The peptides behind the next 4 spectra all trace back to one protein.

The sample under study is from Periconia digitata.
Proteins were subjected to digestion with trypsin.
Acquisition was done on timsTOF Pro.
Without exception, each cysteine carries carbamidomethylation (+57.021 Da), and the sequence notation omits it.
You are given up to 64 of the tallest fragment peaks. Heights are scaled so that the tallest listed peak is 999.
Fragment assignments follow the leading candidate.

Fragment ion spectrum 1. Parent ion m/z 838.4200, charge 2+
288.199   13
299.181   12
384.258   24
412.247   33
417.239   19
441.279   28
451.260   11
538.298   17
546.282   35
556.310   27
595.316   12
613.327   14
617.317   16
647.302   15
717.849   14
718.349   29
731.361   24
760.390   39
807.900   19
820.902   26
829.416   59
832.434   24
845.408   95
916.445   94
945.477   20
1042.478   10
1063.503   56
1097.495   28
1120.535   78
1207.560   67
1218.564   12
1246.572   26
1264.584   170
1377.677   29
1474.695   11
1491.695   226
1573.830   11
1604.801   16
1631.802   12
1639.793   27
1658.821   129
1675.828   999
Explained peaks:
* 288.20 = y(2)
* 417.24 = y(3)
* 546.28 = y(4)
* 617.32 = y(5)
* 731.36 = y(6)
* 845.41 = y(7)
* 916.45 = y(8)
* 1063.50 = y(9)
* 1120.54 = y(10)
* 1207.56 = y(11)
* 1264.58 = y(12)
* 1377.68 = y(13)
* 717.85 = y(14)^2
* 1491.70 = y(15)
* 1604.80 = y(16)
* 412.25 = b(5)
* 556.31 = b(7)
* 613.33 = b(8)
* 760.39 = b(9)
* 945.48 = b(11)
* 1246.57 = y(12)-18
* 1474.70 = y(15)-17
* 451.26 = b(6)-18
* 538.30 = b(7)-18
* 595.32 = b(8)-18
* 1042.48 = b(12)-17
* 384.26 = a(5)
* 829.42 = parent-18^2
* 1675.83 = parent
Call: ALGGLGSGFANNAEELR (firm)

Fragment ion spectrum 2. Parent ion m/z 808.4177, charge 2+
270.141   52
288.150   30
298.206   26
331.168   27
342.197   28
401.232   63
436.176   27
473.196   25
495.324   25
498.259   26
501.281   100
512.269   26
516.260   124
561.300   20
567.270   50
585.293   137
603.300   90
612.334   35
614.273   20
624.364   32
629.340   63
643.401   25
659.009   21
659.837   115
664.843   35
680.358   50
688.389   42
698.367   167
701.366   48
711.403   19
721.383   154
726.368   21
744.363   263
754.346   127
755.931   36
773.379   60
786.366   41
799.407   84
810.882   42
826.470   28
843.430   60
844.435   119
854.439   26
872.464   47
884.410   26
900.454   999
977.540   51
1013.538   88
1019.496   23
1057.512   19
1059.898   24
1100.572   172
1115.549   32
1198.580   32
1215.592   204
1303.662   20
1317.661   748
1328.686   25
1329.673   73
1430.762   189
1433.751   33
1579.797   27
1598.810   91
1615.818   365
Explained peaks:
* 501.28 = y(4)
* 629.34 = y(5)
* 744.36 = y(6)
* 843.43 = y(7)
* 900.45 = y(8)
* 1013.54 = y(9)
* 1100.57 = y(10)
* 1215.59 = y(11)
* 1328.69 = y(12)
* 664.84 = y(12)^2
* 721.38 = y(13)^2
* 288.15 = b(3)
* 401.23 = b(4)
* 516.26 = b(5)
* 603.30 = b(6)
* 872.46 = b(9)
* 1115.55 = b(11)
* 726.37 = y(6)-18
* 1198.58 = y(11)-17
* 270.14 = b(3)-18
* 498.26 = b(5)-18
* 585.29 = b(6)-18
* 698.37 = b(7)-18
* 799.41 = parent-18^2
* 1615.82 = parent
Call: SSILDSIGVDQPAWK (firm)

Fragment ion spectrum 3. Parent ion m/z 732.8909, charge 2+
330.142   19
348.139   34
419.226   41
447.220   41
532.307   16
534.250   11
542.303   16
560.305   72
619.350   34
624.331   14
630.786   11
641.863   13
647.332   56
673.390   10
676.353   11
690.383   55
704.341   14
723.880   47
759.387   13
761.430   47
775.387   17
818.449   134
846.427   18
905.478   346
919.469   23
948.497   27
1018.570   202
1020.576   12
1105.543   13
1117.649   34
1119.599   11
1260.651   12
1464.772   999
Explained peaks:
* 619.35 = y(5)
* 690.38 = y(6)
* 761.43 = y(7)
* 818.45 = y(8)
* 905.48 = y(9)
* 1018.57 = y(10)
* 1117.65 = y(11)
* 447.22 = b(4)
* 560.31 = b(5)
* 647.33 = b(6)
* 704.34 = b(7)
* 775.39 = b(8)
* 846.43 = b(9)
* 330.14 = b(3)-18
* 542.30 = b(5)-18
* 419.23 = a(4)
* 532.31 = a(5)
* 723.88 = parent-18^2
* 1464.77 = parent
Call: PSYVLSGAAMTVIR (firm)

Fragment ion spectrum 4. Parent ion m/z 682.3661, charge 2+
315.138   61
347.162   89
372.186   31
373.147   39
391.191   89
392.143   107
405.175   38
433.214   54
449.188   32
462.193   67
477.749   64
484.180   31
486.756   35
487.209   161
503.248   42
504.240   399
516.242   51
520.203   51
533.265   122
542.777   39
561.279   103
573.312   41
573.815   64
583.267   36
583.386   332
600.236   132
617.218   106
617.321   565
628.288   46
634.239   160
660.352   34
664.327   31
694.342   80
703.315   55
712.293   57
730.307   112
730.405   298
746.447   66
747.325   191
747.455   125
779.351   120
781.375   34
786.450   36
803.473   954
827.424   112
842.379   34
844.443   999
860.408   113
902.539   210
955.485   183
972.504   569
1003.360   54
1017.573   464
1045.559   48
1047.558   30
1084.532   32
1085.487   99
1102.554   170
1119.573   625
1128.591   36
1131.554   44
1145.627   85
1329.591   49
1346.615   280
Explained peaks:
* 583.39 = y(5)
* 746.45 = y(6)
* 803.47 = y(7)
* 902.54 = y(8)
* 1017.57 = y(9)
* 1145.63 = y(10)
* 573.31 = y(10)^2
* 347.16 = b(3)
* 462.19 = b(4)
* 786.45 = y(7)-17
* 1128.59 = y(10)-17
Call: FAQDVGYPVLVR (firm)

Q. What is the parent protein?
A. Carbamoyl phosphate synthase arginine-specific large chain, mitochondrial (PDIGIT_LOCUS4628, A0A9W4U9L6).

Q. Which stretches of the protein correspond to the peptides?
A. ALGGLGSGFANNAEELR (258-274), SSILDSIGVDQPAWK (756-770), FAQDVGYPVLVR (781-792), PSYVLSGAAMTVIR (793-806).

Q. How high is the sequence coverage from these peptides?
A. covered=58; length=1168 residues; coverage=5%